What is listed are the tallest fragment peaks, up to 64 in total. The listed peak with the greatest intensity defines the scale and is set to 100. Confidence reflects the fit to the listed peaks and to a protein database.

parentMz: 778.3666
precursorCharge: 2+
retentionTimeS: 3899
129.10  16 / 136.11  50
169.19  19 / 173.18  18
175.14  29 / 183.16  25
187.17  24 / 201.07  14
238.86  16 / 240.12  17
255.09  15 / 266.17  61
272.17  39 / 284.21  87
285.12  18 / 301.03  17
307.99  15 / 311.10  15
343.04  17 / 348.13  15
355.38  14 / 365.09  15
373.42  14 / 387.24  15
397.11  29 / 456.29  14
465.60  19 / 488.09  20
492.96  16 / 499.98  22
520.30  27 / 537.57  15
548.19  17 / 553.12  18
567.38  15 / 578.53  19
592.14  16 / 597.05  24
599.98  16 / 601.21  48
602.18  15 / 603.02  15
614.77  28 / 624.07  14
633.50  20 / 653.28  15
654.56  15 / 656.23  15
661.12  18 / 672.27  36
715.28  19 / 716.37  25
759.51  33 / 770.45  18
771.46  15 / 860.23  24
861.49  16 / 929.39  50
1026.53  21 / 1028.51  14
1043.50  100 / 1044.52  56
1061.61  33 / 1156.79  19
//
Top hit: VTTINS[Phospho]TSANNTPR (0.75); alternatively VTTINST[Phospho]SANNTPR (0.10); alternatively VTT[Phospho]INSTSANNTPR (0.05)
Too few site-determining ions to place the modification firmly.
Ion assignments, taking the likeliest candidate:
a2	173.18
y1	175.14
b2-H2O	183.16
b2	201.07
y2-NH3	255.09
y2	272.17
b3-H2O	284.21
y3	373.42
a4	387.24
b4-H2O	397.11
y5	601.21
y5 M+1	602.18
y6	672.27
y7	759.51
y8	860.23
y9-H3PO4	929.39
y10-H3PO4	1043.50
y10-H3PO4 M+1	1044.52

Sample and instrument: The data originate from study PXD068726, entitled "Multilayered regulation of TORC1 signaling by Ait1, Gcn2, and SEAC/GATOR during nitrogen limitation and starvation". The sample was obtained from Saccharomyces cerevisiae. Proteins reduced/alkylated (TCEP, iodoacetamide), digested with LysC then trypsin, C18 desalted, phosphopeptides enriched with Ti(IV)-IMAC (flow-through kept for total protein); label-free LC-MS/MS on Orbitrap Fusion Lumos. Proteolysis: trypsin. Mass spectrometer used: Orbitrap Fusion Lumos. The fragment scans are low resolution (about ±0.5 m/z).